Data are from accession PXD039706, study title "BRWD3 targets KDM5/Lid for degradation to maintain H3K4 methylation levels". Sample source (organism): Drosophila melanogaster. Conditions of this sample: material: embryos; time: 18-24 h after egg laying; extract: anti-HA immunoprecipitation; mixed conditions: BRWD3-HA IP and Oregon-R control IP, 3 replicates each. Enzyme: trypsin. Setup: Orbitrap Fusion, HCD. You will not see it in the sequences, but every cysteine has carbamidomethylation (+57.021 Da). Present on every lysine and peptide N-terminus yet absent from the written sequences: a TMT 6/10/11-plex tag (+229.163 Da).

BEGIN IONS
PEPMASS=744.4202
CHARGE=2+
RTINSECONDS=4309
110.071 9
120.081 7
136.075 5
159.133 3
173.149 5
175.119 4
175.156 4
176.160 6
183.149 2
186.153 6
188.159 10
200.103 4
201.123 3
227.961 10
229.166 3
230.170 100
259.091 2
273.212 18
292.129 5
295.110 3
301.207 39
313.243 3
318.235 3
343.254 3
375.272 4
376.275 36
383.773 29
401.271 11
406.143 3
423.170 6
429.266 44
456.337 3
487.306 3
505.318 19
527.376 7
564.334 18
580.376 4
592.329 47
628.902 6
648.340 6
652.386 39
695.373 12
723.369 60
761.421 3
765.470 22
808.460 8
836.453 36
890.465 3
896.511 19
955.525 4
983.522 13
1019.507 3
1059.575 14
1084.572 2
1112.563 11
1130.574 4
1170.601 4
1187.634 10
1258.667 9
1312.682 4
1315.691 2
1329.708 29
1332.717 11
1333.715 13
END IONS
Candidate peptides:
- AQYMIFEK (almost certain)
PTMs: only the fixed ones; Intensity explained: 74%; Protein: IGF-II mRNA-binding protein, isoform L (Imp, M9NF14); Position in protein: 432-439; Stretches of unproven order: none
Matched peaks: y1 376.275 | y2 505.318 | y3 652.386 | y4 765.470 | y5 896.511 | y6 1059.575 | y7 1187.634 | b1 301.207 | b2 429.266 | b3 592.329 | b4 723.369 | b5 836.453 | b6 983.522 | b7 1112.563 | y2-H2O 487.306 | y7-NH3 1170.601 | a1 273.212 | a2 401.271 | a3 564.334 | a4 695.373 | a5 808.460 | a6 955.525 | a7 1084.572 | QY internal 292.129 | YM internal 295.110 | QYM internal 423.170 | Imm-F 120.081 | Imm-Y 136.075 | tag ion 230.170